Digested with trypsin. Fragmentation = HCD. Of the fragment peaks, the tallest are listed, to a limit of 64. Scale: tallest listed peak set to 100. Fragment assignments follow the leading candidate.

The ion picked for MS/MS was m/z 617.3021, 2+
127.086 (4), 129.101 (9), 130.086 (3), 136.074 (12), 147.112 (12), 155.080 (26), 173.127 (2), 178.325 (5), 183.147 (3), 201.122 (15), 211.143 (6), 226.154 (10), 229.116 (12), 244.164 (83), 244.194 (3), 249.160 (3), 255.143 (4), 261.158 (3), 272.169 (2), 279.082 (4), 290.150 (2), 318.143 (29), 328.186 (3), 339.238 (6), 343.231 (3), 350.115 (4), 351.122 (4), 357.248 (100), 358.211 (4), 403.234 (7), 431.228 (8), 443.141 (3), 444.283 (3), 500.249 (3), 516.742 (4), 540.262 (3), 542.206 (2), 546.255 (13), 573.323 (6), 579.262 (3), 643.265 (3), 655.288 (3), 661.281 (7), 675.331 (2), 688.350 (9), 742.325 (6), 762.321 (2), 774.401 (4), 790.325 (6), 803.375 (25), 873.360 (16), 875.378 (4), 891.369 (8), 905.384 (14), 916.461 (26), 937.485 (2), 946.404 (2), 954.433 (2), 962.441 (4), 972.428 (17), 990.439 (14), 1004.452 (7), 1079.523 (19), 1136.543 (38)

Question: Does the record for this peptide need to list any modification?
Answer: None.

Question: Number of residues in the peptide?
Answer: The peptide is 11 residues long.

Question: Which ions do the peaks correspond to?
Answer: a2 = 127.086, y1-H2O = 129.101, y1-NH3 = 130.086, imm(Y) = 136.074, y1 = 147.112, b2 = 155.080, internal TV-CO = 173.127, internal TV = 201.122, y2-H2O = 226.154, internal LD = 229.116, y2 = 244.164, a3 = 290.150, b3 = 318.143, y3 = 343.231, a4 = 403.234, b4 = 431.228, y4 = 444.283, y9²⁺ = 540.262, b5 = 546.255, y5 = 573.323, b6-H2O = 643.265, b6 = 661.281, y6 = 688.350, b7 = 790.325, y7 = 803.375, b8-H2O = 873.360, b8 = 891.369, y8 = 916.461, a9 = 962.441, b9-H2O = 972.428, b9 = 990.439, y9 = 1079.523, y10 = 1136.543

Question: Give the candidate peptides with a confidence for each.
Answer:
1. PGYLDDETVPK | 99%

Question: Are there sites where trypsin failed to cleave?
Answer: There are none.

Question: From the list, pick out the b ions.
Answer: b2, b3, b4, b5, b6, b7, b8 and b9.

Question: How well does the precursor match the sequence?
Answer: Error -2.3 ppm vs. calculated m/z 617.3035.